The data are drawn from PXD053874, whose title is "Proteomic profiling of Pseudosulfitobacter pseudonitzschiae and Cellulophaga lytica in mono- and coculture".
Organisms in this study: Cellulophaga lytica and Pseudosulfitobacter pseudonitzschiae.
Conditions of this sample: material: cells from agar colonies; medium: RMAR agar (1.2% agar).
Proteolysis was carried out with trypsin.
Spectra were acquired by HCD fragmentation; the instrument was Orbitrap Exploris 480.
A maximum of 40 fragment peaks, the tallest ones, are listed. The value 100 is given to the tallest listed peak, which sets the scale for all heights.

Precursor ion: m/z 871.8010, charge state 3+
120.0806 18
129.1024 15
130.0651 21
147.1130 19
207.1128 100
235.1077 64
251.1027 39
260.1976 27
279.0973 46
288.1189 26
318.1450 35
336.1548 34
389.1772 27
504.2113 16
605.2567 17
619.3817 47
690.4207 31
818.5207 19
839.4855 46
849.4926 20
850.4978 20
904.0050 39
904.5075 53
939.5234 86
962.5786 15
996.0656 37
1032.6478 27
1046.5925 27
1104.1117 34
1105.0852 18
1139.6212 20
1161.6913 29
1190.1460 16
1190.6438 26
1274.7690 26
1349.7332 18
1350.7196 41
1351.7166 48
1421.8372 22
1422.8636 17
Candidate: SFTADTLAEGQAFLETLKAPYVLK
ID confidence: high, 99%
Formula: C121H189N27O37
Calculated mass: 2612.3738 Da
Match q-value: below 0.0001
Protein: Phosphoribosylamine--glycine ligase (purD, F0RHE9)
Position in protein: 126-149
Protein's organism: Cellulophaga lytica
Order taken from the database: S1-F2, G10-A12, T16-L17, P20-V22
Peak assignments: {"a2": 207.1128, "y17^2+": 939.5234, "b2": 235.1077, "y16^2+ M+1": 904.5075, "y5": 619.3817, "y15^2+": 839.4855, "y16^2+": 904.0050, "y18^2+": 996.0656, "b3-H2O": 318.1450, "y20^2+": 1104.1117, "b3": 336.1548, "y6": 690.4207, "y10": 1161.6913, "y2": 260.1976, "y9": 1032.6478, "y19^2+": 1046.5925, "int TAD": 288.1189, "y11": 1274.7690, "y22^2+ M+1": 1190.6438, "y12": 1421.8372, "y21^2+": 1139.6212, "y7": 818.5207, "y1": 147.1130, "imm(F)": 120.0806, "b6-H2O": 605.2567, "y22^2+": 1190.1460, "b5-H2O": 504.2113, "y1-H2O": 129.1024}